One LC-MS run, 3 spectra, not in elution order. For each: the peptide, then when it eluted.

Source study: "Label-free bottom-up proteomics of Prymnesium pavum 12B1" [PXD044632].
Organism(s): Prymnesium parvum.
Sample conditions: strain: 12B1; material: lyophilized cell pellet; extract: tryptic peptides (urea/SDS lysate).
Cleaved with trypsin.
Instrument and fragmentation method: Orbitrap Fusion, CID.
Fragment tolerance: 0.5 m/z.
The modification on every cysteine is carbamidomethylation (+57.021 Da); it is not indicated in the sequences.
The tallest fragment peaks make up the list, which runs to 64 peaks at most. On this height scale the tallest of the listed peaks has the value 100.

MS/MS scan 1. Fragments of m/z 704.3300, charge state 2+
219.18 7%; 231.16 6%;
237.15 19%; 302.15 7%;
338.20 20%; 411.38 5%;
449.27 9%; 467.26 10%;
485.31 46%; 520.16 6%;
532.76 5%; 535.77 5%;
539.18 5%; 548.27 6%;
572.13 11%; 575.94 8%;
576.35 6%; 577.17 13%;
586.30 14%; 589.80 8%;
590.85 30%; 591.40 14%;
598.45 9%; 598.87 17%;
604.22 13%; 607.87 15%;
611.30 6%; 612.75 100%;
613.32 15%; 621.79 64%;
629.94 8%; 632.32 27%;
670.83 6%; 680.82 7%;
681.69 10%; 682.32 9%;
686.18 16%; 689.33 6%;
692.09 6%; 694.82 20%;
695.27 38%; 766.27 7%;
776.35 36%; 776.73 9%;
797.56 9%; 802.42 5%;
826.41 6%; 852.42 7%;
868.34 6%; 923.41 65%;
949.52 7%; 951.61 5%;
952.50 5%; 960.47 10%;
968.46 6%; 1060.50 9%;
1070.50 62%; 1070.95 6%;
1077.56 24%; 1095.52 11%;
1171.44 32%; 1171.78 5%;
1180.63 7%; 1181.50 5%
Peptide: FANDKEAFFTAF, 99%
Peak assignments:
237.15 y2
338.20 y3
467.26 y4-H2O
485.31 y4
535.77 b9(2+)
548.27 a5
576.35 b5
586.30 b10(2+) or y10-H2O(2+)
621.79 b11(2+) or y11-H2O(2+)
632.32 y5
695.27 precursor-H2O(2+)
776.35 b7
923.41 b8
960.47 y8
1070.50 b9
1171.44 b10
tR = 103.7 min

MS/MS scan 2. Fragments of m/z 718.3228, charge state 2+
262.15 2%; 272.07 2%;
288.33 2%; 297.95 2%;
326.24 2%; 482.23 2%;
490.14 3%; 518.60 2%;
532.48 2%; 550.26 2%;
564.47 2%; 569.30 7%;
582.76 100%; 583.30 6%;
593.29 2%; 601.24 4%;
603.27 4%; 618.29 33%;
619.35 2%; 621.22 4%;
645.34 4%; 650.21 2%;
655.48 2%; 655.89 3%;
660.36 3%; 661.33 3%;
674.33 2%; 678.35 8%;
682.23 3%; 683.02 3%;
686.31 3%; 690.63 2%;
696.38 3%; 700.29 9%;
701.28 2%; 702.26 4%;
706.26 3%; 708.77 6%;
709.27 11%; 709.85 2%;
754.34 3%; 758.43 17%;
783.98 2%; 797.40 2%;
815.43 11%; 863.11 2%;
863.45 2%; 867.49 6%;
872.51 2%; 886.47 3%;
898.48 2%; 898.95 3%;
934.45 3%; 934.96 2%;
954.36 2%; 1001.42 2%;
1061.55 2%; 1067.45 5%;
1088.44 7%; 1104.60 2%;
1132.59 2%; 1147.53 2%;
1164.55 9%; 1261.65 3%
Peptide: AEAPPCQLSCFR, 99%
Peak assignments:
272.07 b3
482.23 y3
569.30 y4
582.76 y9(2+)
618.29 y10(2+)
682.23 y5
709.27 precursor-H2O(2+)
754.34 b7
867.49 b8
954.36 b9
1067.45 y8
1164.55 y9
1261.65 b11
tR = 64.5 min

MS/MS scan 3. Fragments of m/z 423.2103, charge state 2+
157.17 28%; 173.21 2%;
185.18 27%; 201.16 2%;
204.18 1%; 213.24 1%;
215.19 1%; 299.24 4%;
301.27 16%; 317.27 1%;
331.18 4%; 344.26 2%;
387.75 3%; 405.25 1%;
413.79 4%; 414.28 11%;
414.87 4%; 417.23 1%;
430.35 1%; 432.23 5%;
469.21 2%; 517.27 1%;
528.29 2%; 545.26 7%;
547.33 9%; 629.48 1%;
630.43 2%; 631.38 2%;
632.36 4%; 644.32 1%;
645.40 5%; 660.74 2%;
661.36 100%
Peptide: AINDMPGK, 99%
Peak assignments:
157.17 a2
185.18 b2
204.18 y2
299.24 b3
301.27 y3
331.18 y6(2+)
387.75 y7(2+)
432.23 y4
528.29 b5-NH3
545.26 b5
547.33 y5
661.36 y6
tR = 25.3 min